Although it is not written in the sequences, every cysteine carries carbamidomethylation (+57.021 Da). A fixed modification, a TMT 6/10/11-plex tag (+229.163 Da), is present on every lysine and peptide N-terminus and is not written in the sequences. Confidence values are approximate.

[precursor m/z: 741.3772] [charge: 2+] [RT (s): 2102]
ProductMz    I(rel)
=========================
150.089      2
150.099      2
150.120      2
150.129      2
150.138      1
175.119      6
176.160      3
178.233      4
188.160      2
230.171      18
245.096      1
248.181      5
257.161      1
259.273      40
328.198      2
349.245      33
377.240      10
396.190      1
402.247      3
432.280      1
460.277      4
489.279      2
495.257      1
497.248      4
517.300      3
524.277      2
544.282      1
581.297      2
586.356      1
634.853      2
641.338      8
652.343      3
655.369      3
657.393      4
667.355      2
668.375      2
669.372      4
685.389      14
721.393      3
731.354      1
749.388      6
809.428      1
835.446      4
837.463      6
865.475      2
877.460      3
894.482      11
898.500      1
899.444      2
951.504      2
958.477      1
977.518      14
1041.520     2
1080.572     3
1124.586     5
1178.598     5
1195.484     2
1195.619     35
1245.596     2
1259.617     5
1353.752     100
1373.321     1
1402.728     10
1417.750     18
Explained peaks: 175.12 y1 +R, 402.25 y3 +QV, 489.28 y4 +S, 958.48 y9, 377.24 b1 +F, 524.28 b2 +M(ox), 581.30 b3 +G, 749.39 b5 +PA, 257.16 y2-NH3, 669.37 y6-CH4SO, 837.46 y8-CH4SO, 894.48 y9-CH4SO, 1041.52 y10-CH4SO, 460.28 b2-CH4SO, 517.30 b3-CH4SO, 685.39 b5-CH4SO, 349.25 a1, 721.39 a5, 230.17 whole tag
Possible peptides:
1) FM(ox)GPAPM(ox)SQVR [0.90]
Modified residues: oxidation on M2 and oxidation on M7; Mass error: +2.0 ppm; Explained intensity: 29%; Measured neutral mass: 1480.740 Da; Order not fixed by the main ion series: P4-A5, P6-M7, Q9-V10

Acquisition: The sample originates from Bacillus subtilis PY79. Proteins were cut into peptides with trypsin. Data were collected on Orbitrap Fusion.